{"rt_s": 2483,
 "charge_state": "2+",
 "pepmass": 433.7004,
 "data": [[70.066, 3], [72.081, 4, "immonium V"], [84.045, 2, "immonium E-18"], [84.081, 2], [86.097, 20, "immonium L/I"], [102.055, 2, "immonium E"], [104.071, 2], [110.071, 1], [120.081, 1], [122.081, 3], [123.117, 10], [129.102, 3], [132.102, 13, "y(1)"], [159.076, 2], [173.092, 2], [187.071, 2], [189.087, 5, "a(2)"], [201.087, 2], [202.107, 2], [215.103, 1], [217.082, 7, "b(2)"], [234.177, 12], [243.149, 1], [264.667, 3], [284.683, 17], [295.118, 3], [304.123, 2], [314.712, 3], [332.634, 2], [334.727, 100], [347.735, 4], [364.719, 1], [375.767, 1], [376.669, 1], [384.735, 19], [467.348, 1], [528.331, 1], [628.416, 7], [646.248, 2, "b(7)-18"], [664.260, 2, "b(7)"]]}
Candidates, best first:
  SEVGSM(ox)GAL (prob. 0.75)
  TAATDM(ox)GAL (prob. 0.15)
The fragments do not clearly separate these candidates.
Neutral mass: 865.386 Da

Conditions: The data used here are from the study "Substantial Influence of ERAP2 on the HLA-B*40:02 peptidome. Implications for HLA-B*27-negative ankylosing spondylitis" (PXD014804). The sample was prepared from Homo sapiens. Experimental condition: strain: HMy2.C1R transfected with HLA-B*40:02; material: B lymphoblastoid cells; extract: HLA class I-bound peptides (W6/32 immunoaffinity, acid elution). The samples were not digested with a protease. The peptide ions were fragmented by HCD; the mass spectrometer was Q Exactive.